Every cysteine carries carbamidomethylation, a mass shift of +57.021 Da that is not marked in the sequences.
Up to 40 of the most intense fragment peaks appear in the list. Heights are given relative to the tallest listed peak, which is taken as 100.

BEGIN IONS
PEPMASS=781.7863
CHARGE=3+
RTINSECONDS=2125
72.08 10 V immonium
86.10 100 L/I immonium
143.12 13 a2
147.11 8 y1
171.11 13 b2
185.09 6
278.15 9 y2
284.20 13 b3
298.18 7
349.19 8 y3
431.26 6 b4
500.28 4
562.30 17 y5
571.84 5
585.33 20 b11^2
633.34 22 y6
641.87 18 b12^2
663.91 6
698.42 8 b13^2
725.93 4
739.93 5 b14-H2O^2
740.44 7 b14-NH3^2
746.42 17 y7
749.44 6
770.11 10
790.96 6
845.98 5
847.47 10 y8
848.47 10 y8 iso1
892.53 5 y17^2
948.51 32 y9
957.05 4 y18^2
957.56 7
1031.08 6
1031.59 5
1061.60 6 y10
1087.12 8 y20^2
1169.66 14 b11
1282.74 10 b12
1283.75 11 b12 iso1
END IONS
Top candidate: AVIFETRPALALITTIANVAMK
Match probability: 99%
PTMs: none
Molecular formula: C107H183N27O29S
Calculated mass: 2342.3396 Da
Error: -1.1 ppm
Share of listed intensity explained: 84%
Neutral mass: 2342.337 Da

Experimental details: The digesting enzyme was trypsin. Ion dissociation was performed by CID.